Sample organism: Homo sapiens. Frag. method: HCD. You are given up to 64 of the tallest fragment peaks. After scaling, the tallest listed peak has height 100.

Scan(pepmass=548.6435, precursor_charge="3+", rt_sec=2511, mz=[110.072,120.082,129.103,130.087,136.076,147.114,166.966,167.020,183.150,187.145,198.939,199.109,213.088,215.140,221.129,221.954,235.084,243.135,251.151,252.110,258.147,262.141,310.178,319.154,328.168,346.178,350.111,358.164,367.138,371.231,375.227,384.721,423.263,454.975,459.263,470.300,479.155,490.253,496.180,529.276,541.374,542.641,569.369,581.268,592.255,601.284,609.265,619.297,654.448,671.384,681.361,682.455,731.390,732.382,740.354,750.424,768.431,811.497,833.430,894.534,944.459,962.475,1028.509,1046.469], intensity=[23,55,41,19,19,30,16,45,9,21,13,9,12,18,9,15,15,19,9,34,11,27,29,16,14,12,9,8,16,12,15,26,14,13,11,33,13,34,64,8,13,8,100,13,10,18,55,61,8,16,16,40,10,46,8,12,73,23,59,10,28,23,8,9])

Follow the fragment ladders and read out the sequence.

The precursor sits at m/z 548.6435 with charge 3+, so the neutral mass is 1642.909 Da.

Stepping through the y ions from the C-terminus, beginning from water plus a proton (19.018):
y1 147.114: +128.096 = K
y2 262.141: +115.027 = D
y3 375.227: +113.086 = L/I
y4 490.253: +115.026 = D
y5 619.297: +129.044 = E
y6 732.382: +113.085 = L/I
y7 833.430: +101.048 = T
y8 962.475: +129.045 = E
What remains between the final y ion and the whole peptide (MH+)? 681.44 = an open gap

b series from the N-terminal end, starting value H+ (1.007):
b2 258.147: +257.140 = a mass that would fit E + K, or R + T
b3 371.231: +113.084 = L/I
b4 470.300: +99.069 = V
b5 569.369: +99.069 = V
b6 682.455: +113.086 = L/I
b7 811.497: +129.042 = E

The steps fix <257.140>LVVLETLEDLDK, where a mass stands for residues that they leave open. L is written for L/I.

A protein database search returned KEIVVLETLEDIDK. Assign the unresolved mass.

257.140 Da is KE, whose residues add up to 257.138.
The whole peptide comes to 1642.903 Da, against 1642.909 measured.

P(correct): 99%
Annotation:
569.369 → b5
619.297 → y5
833.430 → y7
732.382 → y6
129.103 → y1-H2O
682.455 → b6
490.253 → y4
470.300 → b4
147.114 → y1
944.459 → y8-H2O
262.141 → y2
962.475 → y8
811.497 → b7
187.145 → internal TL-CO
243.135 → internal EI
130.087 → y1-NH3
215.140 → internal TL
601.284 → y5-H2O
375.227 → y3
541.374 → a5
371.231 → b3
258.147 → b2
894.534 → b8-H2O
542.641 → prec-H2O+++
358.164 → internal LED
529.276 → y9-H2O++